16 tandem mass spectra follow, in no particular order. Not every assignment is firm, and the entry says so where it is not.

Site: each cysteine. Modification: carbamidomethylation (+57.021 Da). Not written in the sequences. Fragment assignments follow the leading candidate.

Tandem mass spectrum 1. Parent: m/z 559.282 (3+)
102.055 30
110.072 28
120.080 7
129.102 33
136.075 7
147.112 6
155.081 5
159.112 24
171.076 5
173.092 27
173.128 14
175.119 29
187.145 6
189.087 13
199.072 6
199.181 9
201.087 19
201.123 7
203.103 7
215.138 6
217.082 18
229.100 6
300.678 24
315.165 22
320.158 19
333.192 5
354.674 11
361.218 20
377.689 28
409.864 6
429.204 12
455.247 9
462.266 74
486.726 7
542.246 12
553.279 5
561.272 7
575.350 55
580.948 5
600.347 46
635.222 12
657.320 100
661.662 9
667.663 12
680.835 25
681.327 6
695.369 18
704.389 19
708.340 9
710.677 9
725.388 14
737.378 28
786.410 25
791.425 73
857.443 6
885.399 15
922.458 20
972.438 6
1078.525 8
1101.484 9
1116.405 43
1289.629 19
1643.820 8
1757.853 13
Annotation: imm(E) at 102.055; b2-H2O at 155.081; internal TS-H2O at 171.076; b2 at 173.092; y1 at 175.119; internal IT-CO at 187.145; internal TS at 189.087; internal TD-H2O at 199.072; internal IT at 215.138; internal TD at 217.082; internal PM at 229.100; b7-H2O^2 at 320.158; y3 at 361.218; b8^2 at 377.689; y4 at 462.266; b10^2 at 486.726; b11-H2O^2 at 542.246; precursor-H2O^3 at 553.279; y5 at 575.350; b7 at 657.320; y6 at 704.389; y7 at 791.425; y8 at 922.458; b10 at 972.438; b11 at 1101.484
Call: ATDKGSPPMSEITSVR - high
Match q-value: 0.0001; From protein: Protocadherin Fat 1 (FAT1, Q14517)

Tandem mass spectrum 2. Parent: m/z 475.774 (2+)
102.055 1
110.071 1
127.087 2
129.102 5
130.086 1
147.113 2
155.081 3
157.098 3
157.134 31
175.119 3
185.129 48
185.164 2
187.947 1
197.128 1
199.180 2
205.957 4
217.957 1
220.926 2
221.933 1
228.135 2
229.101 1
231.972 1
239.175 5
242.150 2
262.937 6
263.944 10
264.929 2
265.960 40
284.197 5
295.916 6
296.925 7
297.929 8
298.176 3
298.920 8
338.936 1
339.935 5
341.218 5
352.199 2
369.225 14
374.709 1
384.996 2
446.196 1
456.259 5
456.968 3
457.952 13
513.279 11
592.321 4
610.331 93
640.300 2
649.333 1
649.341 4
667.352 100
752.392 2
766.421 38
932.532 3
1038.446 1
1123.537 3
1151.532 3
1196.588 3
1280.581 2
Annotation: internal GP-CO at 127.087; internal VG-CO at 129.102; internal GP at 155.081; internal VG at 157.098; a2 at 157.134; y1 at 175.119; b2 at 185.129; b3 at 284.197; b4 at 341.218; y3-NH3 at 352.199; y3 at 369.225; y8-H2O^2 at 374.709; y4 at 456.259; y5 at 513.279; y6-H2O at 592.321; y6 at 610.331; y7-H2O at 649.341; y7 at 667.352; y8 at 766.421
Call: ALVGPGSPPR - high
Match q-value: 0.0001; From protein: Voltage-gated inwardly rectifying potassium channel KCNH2 (KCNH2, Q12809)

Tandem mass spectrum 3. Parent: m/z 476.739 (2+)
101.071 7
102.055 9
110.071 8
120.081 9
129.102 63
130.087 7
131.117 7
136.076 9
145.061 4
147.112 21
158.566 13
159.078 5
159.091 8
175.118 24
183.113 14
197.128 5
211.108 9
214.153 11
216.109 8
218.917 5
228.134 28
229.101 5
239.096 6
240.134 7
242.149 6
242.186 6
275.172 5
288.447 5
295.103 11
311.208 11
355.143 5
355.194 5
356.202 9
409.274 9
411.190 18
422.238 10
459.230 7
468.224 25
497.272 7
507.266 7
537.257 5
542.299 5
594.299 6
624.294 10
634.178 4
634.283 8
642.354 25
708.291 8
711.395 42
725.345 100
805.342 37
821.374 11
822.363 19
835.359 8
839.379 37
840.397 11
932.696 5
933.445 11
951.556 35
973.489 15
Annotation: imm(Q) at 101.071; imm(F) at 120.081; y1-H2O at 129.102; y1-NH3 at 130.087; y1 at 147.112; b2-NH3 at 211.108; b2 at 228.134; y2 at 275.172; y7-H2O^2 at 411.190; y3 at 422.238; precursor-NH3^2 at 468.224; y4 at 537.257; y5 at 624.294; y6 at 725.345; y7-H2O at 821.374; y7-NH3 at 822.363; y7 at 839.379
Call: LNTSDFQK - high
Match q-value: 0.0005; From protein: Proline-rich AKT1 substrate 1 (AKT1S1, Q96B36)

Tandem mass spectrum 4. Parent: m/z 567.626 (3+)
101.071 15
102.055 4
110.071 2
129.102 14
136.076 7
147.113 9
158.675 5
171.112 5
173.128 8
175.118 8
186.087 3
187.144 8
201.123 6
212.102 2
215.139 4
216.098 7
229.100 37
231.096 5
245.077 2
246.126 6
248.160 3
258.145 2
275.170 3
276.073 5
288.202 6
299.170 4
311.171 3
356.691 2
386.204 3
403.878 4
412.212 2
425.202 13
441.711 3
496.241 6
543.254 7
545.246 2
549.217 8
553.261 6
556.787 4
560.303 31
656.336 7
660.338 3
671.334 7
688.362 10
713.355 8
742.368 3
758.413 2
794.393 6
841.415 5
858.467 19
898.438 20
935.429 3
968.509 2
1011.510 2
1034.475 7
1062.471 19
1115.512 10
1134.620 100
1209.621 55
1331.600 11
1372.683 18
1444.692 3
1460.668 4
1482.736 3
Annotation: imm(Q) at 101.071; imm(E) at 102.055; imm(H) at 110.071; y1-H2O at 129.102; imm(Y) at 136.076; y1 at 147.113; a2 at 173.128; b2 at 201.123; y2 at 248.160; internal SAV at 258.145; b3-H2O at 311.171; y10^2 at 556.787; y13-NH3^2 at 742.368; y14^2 at 794.393; y11 at 1209.621; y12 at 1372.683; y13-H2O at 1482.736
Call: LSQYPNENLHSAVTK - high
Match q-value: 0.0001; From protein: von Willebrand factor A domain-containing protein 8 (VWA8, A3KMH1)

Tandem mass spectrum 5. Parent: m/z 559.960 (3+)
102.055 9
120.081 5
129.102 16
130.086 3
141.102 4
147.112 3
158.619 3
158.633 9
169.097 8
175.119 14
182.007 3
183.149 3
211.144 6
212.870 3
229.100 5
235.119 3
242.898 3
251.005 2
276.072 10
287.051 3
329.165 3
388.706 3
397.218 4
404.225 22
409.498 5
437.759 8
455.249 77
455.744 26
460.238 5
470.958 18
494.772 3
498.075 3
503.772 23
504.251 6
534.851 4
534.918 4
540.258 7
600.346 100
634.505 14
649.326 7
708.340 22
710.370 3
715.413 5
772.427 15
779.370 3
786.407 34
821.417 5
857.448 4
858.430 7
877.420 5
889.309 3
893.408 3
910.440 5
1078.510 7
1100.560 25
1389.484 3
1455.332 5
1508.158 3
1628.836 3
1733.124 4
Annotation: imm(E) at 102.055; y1 at 175.119; b6 at 540.258; y6 at 600.346; b8 at 708.340; y8 at 786.407; b9 at 821.417; y9 at 857.448; b12 at 1078.510
Call: GDRGPGPALAGEPAGSLR - fairly high
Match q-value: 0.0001; From protein: Phospholipid transfer protein C2CD2L (C2CD2L, O14523)

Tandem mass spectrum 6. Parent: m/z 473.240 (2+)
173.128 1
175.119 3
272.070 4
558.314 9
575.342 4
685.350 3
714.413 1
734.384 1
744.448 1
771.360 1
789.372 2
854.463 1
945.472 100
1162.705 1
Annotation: y1 at 175.119; b2 at 272.070; y4-NH3 at 558.314; y4 at 575.342; b6 at 771.360; precursor at 945.472
Call: [Gln->pyro-Glu]-QCVPFRR - high
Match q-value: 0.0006; From protein: Large ribosomal subunit protein uL22 (RPL17, P18621)

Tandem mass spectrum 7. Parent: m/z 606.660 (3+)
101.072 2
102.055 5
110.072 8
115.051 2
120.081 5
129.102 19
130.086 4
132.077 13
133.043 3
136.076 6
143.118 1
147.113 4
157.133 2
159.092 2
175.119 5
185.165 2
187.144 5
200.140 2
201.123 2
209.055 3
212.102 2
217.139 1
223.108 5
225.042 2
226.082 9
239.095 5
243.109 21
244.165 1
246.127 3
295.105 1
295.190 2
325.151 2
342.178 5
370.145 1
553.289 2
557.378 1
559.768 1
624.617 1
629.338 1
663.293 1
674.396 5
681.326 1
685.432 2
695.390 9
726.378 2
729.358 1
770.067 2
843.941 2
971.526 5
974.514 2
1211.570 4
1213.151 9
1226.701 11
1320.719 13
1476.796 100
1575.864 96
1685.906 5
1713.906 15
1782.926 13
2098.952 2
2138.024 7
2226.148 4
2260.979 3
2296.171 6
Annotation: imm(Q) at 101.072; imm(E) at 102.055; imm(F) at 120.081; imm(Y) at 136.076; y1 at 175.119; b2-NH3 at 226.082; b2 at 243.109; b3-NH3 at 325.151; b3 at 342.178; y6 at 674.396; y12^2 at 695.390; y9 at 971.526; y11 at 1226.701; y13 at 1476.796; y14 at 1575.864; y15-H2O at 1685.906
Call: NQVSYVRPAEPAFLAR - fairly high
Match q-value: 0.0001; From protein: Uncharacterized protein KIAA1143 (KIAA1143, Q96AT1)

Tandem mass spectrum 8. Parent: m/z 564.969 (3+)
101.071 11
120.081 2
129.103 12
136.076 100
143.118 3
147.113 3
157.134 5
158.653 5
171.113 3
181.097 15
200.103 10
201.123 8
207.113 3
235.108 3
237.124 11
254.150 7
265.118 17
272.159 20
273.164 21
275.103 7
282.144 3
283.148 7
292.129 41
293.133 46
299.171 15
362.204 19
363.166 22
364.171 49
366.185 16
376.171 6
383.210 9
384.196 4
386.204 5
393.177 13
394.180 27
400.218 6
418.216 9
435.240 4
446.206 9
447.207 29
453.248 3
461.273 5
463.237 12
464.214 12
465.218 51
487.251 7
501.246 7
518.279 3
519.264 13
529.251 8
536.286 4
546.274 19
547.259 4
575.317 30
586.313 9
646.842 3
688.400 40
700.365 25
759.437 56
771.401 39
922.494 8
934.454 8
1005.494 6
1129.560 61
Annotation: imm(Q) at 101.071; y1-H2O at 129.103; imm(Y) at 136.076; y1 at 147.113; internal AIN at 299.171; y3 at 362.204; b8^2 at 386.204; b4 at 400.218; y4 at 461.273; b5 at 487.251; y5 at 575.317; y6 at 688.400; b7 at 700.365; y7 at 759.437; b8 at 771.401; y8 at 922.494; b10 at 1005.494
Call: KVDGSVNAYAINVSQK - high
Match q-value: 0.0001; From protein: U4/U6.U5 small nuclear ribonucleoprotein 27 kDa protein (SNRNP27, Q8WVK2)

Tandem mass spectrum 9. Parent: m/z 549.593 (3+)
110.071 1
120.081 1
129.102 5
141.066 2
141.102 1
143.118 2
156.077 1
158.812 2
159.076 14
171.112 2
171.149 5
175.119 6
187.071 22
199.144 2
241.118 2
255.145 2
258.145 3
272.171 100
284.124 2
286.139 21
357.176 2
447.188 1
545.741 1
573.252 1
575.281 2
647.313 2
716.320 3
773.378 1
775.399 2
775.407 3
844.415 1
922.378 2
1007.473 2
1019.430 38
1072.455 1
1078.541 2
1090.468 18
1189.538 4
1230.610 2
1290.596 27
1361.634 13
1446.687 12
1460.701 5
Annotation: internal AV-CO at 143.118; a2 at 159.076; internal AV at 171.112; y1 at 175.119; b2 at 187.071; y2-NH3 at 255.145; a3 at 258.145; y2 at 272.171; internal PGE at 284.124; b3 at 286.139; b4 at 357.176; internal PGEY at 447.188; internal PGEYK at 575.281; y6 at 716.320; y7 at 844.415; y8 at 1007.473; y11 at 1290.596; y12 at 1361.634; y13 at 1460.701
Call: DAVAPGEYKAEEDPR - high
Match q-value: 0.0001; From protein: Membrane-associated phosphatidylinositol transfer protein 1 (PITPNM1, O00562)

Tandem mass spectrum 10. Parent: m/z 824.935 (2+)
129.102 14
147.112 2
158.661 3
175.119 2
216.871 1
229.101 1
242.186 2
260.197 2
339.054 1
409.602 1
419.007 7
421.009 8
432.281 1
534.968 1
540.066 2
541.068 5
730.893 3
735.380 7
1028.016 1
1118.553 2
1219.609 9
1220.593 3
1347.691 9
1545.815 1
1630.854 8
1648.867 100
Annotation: y1-H2O at 129.102; y1 at 147.112; y2-H2O at 242.186; y2 at 260.197; y4 at 432.281; y13^2 at 730.893; y10 at 1118.553; y11 at 1219.609; y12 at 1347.691; precursor at 1648.867
Call: STIKTDLDDDITALK - fairly high
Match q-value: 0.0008; From protein: Parafibromin (CDC73, Q6P1J9)

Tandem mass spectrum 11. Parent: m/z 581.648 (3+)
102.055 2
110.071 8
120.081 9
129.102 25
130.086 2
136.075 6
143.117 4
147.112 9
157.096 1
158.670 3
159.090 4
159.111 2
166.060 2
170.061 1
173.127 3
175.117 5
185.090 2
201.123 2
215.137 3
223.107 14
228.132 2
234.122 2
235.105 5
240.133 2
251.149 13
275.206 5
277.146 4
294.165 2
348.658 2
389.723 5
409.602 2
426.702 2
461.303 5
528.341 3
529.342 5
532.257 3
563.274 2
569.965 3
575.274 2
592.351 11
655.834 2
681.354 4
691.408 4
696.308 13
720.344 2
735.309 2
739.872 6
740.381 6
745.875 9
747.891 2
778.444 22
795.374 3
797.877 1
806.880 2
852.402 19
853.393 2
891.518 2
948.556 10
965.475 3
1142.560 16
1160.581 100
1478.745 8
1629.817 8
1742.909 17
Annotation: imm(H) at 110.071; y1-H2O at 129.102; y1-NH3 at 130.086; y1 at 147.112; b2 at 251.149; y2 at 275.206; b6^2 at 348.658; y7^2 at 389.723; b8^2 at 426.702; y4 at 461.303; b5-H2O at 563.274; y5 at 592.351; y6 at 691.408; b6 at 696.308; y7 at 778.444; b7 at 795.374; b8 at 852.402; y8 at 891.518; y9 at 948.556; b9 at 965.475; y15 at 1629.817; precursor at 1742.909
Call: LHGCIDVGLSVMSVKK - high
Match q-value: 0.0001; From protein: Oxysterol-binding protein-related protein 3 (OSBPL3, Q9H4L5)

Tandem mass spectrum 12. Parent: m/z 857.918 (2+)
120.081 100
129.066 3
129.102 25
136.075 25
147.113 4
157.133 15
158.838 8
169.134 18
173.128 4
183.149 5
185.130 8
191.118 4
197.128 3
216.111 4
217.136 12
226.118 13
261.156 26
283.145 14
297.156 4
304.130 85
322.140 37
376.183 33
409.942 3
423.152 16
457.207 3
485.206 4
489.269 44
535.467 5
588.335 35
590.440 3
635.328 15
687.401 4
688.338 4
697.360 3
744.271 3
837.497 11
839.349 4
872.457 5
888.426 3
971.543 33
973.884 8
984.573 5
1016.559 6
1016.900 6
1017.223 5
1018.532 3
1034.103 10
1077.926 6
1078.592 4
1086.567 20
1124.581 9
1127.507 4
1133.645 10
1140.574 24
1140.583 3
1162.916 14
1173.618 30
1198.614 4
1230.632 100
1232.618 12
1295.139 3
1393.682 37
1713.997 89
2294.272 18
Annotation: imm(F) at 120.081; y1-H2O at 129.102; imm(Y) at 136.075; y1 at 147.113; y2 at 261.156; b3-H2O at 304.130; b3 at 322.140; y3 at 376.183; internal YGSD at 423.152; a4 at 457.207; b4 at 485.206; y4 at 489.269; y5 at 588.335; y6 at 687.401; y13-H2O^2 at 688.338; y13^2 at 697.360; b7 at 744.271; b8-H2O at 839.349; y9 at 971.543; y10 at 1086.567; b11 at 1127.507; y11 at 1173.618; y12 at 1230.632; y13 at 1393.682
Call: SSFYGSDIGNVVLDNK - high
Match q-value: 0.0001; From protein: Trafficking kinesin-binding protein 1 (TRAK1, Q9UPV9)

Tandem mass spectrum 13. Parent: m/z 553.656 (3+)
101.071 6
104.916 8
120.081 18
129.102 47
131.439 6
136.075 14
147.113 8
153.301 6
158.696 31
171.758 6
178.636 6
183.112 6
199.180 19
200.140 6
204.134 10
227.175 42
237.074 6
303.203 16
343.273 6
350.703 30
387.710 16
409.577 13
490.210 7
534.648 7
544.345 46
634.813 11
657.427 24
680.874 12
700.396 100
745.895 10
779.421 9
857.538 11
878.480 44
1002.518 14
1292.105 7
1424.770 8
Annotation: y1-H2O at 129.102; y1 at 147.113; y2 at 204.134; y3 at 303.203; y15^3 at 534.648; y6 at 544.345; y7 at 657.427; y9 at 857.538; b9 at 1002.518
Call: GKTIECISLIGLAVGK - fairly high
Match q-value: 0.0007; From protein: Importin-5 (IPO5, O00410)

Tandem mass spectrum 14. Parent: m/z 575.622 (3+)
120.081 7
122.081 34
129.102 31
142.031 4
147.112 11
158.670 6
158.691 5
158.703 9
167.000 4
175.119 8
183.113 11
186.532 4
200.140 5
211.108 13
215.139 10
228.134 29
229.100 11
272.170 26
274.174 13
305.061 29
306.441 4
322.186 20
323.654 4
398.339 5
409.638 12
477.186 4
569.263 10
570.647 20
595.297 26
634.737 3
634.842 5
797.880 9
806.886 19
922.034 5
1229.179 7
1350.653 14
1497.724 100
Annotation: none
Call: not identified

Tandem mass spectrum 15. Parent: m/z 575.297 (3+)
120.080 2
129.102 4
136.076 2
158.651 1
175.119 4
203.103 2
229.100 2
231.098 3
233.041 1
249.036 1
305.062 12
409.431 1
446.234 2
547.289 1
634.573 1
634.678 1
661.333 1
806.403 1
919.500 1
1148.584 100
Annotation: none
Call: no confident match

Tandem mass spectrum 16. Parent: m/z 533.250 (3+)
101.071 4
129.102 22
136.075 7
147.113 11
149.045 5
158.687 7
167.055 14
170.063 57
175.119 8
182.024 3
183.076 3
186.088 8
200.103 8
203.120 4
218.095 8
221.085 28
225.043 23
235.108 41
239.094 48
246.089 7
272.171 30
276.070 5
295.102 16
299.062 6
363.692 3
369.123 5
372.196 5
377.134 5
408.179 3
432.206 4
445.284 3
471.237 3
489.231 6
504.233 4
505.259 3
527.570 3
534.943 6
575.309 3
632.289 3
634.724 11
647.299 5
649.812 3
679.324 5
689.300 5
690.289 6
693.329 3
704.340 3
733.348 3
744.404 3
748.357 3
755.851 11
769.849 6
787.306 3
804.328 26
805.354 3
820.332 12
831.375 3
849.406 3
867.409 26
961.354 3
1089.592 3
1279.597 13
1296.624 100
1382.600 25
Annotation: none
Call: no confident match

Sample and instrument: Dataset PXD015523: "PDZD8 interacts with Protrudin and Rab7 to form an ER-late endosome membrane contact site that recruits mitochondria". organism=Homo sapiens. The study identifies interaction partners of the ER protein PDZD8 and of Protrudin (ZFYVE27) to characterise an ER–late endosome membrane contact site. Endogenous proteins were immunoprecipitated from crosslinked HCT116 cells with anti-PDZD8 or anti-Protrudin antibodies, or without antibody as control, in three biological replicates each, and analysed by label-free mass spectrometry. Proteolysis was carried out with trypsin. Instrument: Q Exactive Plus. These are deconvoluted peaks, so an ion of higher charge, the precursor included, can appear at its 1+ m/z.